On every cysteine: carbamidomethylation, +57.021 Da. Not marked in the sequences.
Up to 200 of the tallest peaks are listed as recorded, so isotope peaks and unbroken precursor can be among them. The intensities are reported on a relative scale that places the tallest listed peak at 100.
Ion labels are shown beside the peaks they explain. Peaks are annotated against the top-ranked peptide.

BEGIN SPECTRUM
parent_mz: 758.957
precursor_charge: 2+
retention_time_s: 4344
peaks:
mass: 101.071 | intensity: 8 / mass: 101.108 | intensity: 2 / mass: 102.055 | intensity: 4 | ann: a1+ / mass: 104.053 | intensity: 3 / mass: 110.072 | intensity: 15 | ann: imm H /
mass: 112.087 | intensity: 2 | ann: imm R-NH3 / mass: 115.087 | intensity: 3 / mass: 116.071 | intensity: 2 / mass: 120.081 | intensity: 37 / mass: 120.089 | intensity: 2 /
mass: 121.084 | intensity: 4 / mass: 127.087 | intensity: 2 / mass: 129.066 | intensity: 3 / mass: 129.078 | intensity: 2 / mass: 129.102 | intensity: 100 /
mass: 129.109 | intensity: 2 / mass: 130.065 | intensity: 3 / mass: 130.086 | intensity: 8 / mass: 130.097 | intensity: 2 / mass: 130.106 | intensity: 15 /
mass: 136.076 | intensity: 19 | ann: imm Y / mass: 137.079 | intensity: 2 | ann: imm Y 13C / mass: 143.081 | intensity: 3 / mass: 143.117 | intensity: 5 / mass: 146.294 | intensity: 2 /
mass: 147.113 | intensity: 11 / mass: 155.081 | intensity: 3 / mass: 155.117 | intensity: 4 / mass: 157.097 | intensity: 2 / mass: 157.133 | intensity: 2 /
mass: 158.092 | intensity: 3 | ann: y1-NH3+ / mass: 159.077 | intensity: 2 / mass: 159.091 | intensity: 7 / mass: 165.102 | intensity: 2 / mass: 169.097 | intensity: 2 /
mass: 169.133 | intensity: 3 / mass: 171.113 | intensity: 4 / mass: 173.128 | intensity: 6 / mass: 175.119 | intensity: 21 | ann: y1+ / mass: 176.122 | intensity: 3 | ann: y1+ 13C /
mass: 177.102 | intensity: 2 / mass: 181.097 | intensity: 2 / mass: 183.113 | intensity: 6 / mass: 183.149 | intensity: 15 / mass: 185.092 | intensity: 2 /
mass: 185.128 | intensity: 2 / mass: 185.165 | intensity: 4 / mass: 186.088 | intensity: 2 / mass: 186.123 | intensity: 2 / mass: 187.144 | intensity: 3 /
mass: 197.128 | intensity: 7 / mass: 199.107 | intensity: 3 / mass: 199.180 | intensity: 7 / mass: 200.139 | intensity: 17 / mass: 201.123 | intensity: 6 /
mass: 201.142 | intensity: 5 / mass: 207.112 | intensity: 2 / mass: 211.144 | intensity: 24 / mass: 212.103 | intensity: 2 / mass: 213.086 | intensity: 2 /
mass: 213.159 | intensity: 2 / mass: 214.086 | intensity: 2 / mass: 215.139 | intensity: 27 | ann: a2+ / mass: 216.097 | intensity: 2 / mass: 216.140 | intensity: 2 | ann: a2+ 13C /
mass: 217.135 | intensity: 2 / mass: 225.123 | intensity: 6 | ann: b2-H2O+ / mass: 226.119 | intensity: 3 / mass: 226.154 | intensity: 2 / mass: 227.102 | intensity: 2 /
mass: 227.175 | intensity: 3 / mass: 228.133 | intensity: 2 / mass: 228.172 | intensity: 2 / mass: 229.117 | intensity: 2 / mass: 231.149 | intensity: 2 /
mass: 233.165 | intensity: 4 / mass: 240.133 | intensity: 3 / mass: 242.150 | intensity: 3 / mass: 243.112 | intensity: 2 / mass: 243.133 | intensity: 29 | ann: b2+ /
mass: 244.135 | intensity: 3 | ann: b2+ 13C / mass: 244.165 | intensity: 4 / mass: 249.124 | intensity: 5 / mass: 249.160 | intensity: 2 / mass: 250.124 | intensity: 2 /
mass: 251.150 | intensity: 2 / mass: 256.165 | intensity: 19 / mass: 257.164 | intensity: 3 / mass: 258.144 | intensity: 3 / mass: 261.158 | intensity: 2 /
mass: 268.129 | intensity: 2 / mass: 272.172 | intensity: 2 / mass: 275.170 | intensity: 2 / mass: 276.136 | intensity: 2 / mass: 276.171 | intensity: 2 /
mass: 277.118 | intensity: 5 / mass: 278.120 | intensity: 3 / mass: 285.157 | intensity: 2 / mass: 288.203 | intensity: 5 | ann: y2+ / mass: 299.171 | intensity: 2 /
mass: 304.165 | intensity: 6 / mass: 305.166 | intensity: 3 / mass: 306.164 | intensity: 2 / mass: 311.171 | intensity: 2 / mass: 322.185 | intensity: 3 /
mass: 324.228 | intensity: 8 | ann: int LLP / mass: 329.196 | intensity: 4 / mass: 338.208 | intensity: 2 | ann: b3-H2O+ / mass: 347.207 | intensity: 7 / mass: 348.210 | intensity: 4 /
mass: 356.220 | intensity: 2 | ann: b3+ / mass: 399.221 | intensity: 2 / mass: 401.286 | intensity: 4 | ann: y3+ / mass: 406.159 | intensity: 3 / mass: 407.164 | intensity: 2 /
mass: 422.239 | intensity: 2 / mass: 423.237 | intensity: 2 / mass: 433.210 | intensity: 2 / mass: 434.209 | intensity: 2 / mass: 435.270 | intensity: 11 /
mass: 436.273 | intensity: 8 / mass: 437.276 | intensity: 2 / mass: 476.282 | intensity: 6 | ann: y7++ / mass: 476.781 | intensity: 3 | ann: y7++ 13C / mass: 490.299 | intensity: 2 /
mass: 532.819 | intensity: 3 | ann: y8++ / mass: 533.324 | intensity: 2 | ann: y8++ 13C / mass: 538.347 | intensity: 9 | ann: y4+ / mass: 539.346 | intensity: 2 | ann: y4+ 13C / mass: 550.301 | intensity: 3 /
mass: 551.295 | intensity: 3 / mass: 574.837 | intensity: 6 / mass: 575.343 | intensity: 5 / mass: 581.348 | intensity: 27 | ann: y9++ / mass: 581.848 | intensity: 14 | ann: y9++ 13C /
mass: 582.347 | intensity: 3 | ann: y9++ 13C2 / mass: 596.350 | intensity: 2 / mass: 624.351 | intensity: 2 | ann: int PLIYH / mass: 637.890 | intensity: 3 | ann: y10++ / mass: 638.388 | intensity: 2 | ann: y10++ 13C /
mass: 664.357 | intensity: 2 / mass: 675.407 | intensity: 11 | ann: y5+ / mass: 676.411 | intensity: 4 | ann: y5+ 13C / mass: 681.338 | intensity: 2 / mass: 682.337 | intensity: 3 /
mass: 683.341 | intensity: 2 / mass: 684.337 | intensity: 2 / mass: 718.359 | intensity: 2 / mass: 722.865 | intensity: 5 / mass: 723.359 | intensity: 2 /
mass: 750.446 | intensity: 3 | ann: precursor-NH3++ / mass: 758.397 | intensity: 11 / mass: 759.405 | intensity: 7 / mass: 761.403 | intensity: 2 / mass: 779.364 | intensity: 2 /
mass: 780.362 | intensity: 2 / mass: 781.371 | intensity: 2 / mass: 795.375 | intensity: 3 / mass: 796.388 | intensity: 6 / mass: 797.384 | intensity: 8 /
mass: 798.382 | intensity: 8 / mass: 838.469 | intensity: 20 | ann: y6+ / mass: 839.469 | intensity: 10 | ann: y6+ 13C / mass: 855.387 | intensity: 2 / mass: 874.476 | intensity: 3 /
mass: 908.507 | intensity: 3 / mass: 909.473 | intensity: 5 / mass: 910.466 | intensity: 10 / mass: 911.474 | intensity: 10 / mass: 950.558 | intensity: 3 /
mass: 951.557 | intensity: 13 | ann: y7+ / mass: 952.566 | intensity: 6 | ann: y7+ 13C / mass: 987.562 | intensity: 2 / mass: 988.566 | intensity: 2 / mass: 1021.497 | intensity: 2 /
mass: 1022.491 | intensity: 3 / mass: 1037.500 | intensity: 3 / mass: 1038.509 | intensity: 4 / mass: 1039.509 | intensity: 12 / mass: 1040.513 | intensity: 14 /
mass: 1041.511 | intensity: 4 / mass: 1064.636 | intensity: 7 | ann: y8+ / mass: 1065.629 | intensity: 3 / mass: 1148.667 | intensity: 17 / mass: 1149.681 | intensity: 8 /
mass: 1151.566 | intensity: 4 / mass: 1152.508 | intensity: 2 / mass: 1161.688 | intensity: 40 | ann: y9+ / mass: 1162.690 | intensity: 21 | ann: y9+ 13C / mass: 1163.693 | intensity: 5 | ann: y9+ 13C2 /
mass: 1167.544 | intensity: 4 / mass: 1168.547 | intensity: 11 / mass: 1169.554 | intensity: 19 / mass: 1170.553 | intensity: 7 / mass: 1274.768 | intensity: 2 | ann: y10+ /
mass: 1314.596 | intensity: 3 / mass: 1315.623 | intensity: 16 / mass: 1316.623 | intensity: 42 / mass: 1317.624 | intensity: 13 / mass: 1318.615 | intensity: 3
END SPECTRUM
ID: ELLPLIYHHLLR - near certain, 99%
Modified residues: none | Matched intensity: 30% | Cleavages seen: 10 of 11 | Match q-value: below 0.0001 | Protein: Treacle protein (TCOF1, Q13428) | Residues: 9-20 | Species: Homo sapiens | Precursor neutral mass: 1515.899 Da

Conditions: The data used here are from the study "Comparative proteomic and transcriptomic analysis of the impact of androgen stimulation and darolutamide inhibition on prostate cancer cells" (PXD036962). Organism of origin: Homo sapiens. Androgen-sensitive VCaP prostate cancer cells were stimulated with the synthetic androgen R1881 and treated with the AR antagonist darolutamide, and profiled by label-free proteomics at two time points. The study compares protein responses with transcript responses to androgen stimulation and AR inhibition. Experimental condition: strain: VCaP; material: prostate cancer cell line. Cleavage enzyme: trypsin. The measurements used Q Exactive Plus as the mass spectrometer and HCD for fragmentation.